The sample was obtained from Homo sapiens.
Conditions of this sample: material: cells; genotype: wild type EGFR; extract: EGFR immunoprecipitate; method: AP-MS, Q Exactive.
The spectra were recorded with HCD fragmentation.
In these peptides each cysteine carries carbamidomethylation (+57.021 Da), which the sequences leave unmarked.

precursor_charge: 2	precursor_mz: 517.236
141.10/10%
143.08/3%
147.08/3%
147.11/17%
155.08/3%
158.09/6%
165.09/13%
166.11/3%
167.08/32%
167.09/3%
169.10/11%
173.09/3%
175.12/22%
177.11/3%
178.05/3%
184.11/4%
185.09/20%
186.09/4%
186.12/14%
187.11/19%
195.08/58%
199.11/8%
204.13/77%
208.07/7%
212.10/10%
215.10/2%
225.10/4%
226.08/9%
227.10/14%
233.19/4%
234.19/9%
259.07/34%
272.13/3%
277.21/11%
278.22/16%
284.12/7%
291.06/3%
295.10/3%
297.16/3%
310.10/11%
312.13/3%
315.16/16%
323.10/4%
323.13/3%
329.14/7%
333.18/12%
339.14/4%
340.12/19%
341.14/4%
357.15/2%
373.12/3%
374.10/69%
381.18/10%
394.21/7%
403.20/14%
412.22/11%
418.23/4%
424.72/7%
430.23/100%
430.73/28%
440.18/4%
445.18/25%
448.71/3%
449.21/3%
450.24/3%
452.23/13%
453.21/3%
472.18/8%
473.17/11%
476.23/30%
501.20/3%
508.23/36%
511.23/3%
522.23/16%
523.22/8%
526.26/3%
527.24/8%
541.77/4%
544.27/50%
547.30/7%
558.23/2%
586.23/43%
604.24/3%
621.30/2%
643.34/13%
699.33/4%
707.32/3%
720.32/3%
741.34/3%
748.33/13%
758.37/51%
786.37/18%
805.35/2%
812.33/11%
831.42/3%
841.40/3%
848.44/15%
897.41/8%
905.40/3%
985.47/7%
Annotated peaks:
147.11 y1 +K
204.13 y2 +G
333.18 y3 +E
430.23 y4 +P
544.27 y5 +N
643.34 y6 +V
758.37 y7 +D
905.40 y8 +M[Oxidation]
604.24 b5
186.12 y2-18
187.11 y2-17
315.16 y3-18
412.22 y4-18
526.26 y5-18
527.24 y5-17
741.34 y7-17
212.10 b2-64
259.07 b2-17
373.12 b3-18
374.10 b3-17
472.18 b4-18
473.17 b4-17
586.23 b5-18
812.33 b7-18
508.23 p-18^2
199.11 internal PE-28
215.10 internal DV
227.10 internal PE
284.12 internal PEG
323.13 internal NPE-18
329.14 internal DVN
341.14 internal NPE
Call: QM[Oxidation]DVNPEGK (99%)
Theoretical neutral mass: 1032.4546 Da; Share of listed intensity explained: 53%; Backbone bonds with an ion: 8 of 8; Organism: Homo sapiens; Measured neutral mass: 1032.457 Da; Residues whose order the peaks leave open: none